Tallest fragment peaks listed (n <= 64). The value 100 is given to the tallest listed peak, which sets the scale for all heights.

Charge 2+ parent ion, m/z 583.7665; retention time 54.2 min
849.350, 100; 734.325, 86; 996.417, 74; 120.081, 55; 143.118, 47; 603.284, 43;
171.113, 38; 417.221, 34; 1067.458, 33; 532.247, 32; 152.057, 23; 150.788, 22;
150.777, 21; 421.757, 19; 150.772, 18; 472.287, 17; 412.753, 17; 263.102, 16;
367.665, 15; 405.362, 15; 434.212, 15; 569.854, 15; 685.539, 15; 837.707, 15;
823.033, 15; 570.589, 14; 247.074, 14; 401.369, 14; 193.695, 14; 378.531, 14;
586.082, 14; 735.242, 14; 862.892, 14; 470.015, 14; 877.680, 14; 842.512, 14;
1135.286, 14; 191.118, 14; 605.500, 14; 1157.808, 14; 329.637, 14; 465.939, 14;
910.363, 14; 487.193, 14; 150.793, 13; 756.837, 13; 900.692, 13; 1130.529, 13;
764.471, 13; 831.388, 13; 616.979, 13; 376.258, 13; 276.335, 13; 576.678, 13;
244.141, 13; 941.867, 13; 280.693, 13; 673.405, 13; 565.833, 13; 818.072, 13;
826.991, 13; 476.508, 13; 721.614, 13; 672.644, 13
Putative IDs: {"VAFDMADQNR": "99%"}
Elemental formula: C48H75N15O17S; Residues the ladder does not order: Q8-R10
What each peak is: y7 849.350, y6 734.325, y8 996.417, imm. F 120.081, a2 143.118, y5 603.284, b2 171.113, y3 417.221, y9 1067.458, y4 532.247, internal FD 263.102, y6++ 367.665, internal DM 247.074

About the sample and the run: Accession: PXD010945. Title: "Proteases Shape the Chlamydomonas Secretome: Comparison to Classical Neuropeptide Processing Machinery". The material is from Chlamydomonas reinhardtii. Sample conditions: material: soluble secretome of mating gametes; extract: SDS-PAGE gel slice, tryptic digest. The protease here was trypsin. Instrument = Orbitrap Fusion.